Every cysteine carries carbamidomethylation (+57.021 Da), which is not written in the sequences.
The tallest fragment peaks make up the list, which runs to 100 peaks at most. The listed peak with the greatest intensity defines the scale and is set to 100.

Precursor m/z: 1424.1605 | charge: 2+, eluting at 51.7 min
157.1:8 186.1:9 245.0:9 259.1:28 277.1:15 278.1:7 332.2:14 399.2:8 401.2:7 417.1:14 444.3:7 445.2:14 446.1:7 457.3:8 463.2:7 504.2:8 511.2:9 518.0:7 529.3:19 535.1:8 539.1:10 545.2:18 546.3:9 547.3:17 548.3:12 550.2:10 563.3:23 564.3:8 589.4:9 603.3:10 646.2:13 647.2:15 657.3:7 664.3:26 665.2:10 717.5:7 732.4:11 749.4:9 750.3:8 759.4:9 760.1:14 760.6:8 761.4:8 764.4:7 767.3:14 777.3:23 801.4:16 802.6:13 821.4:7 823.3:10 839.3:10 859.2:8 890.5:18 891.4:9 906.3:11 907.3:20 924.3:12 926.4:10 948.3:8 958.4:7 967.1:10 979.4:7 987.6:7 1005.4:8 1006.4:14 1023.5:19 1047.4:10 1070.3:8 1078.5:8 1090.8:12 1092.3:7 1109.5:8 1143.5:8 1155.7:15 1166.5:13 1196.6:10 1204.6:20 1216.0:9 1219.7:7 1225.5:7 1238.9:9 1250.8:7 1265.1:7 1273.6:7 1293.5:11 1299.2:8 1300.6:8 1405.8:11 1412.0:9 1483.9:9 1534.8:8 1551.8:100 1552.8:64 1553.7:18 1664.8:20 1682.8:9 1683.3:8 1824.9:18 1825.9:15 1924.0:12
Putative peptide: NSMSDEIFVCIPSYNAESTIEEAIK
Confidence in the match: 90%
PTMs: only the fixed ones
Mass error: +2.6 ppm
Matched intensity: 39%
Backbone bonds with an ion: 10 of 24
Protein: Glycosyl transferase family 2 (Nmar_0165, A9A1U0)
Protein's organism: Nitrosopumilus maritimus
Neutral mass: 2846.306 Da
Stretches of unproven order: N1-D5, P12-Y14, N15-E17, S18-I20, E21-K25
What each peak is:
518.0 b5-NH3
535.1 b5
589.4 y5
646.2 b6-H2O
647.2 b6-NH3
664.3 b6
665.2 b6 M+1
749.4 a7
759.4 b7-H2O
777.3 b7
890.5 y8
891.4 y8 M+1
907.3 b8-NH3
924.3 b8
1006.4 b9-NH3
1023.5 b9
1166.5 b10-NH3
1204.6 y11
1534.8 y14-NH3
1551.8 y14
1552.8 y14 M+1
1664.8 y15
1824.9 y16
1825.9 y16 M+1
1924.0 y17

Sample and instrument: This sample is of Nitrosopumilus maritimus SCM1 origin. The sample: strain: SCM1; material: whole cells; medium: trace metal clean medium with 1 mM ammonia. Protease used: trypsin. Acquisition was done on Orbitrap Fusion. Low-resolution MS/MS; allow 0.5 m/z on fragment masses.